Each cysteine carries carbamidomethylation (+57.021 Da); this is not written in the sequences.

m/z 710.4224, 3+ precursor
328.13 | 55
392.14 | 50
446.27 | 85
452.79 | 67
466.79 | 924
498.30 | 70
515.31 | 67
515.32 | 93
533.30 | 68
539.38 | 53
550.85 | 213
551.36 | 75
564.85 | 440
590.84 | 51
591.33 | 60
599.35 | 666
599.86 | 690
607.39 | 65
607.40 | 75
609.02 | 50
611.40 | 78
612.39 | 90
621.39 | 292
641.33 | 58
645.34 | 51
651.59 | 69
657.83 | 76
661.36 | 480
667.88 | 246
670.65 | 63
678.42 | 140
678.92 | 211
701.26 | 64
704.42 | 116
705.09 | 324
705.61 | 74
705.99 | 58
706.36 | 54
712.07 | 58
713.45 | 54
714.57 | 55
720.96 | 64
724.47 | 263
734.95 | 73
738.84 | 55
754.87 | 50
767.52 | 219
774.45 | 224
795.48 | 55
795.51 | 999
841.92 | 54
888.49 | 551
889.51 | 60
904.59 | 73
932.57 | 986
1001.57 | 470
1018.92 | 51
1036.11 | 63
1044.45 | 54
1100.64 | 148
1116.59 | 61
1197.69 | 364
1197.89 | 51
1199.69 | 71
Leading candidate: none found

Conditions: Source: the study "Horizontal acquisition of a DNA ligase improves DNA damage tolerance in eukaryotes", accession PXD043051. This one is from Adineta vaga. Conditions of this sample: material: whole animal soluble protein extract. Proteolysis: trypsin. The mass spectrometer was timsTOF Pro.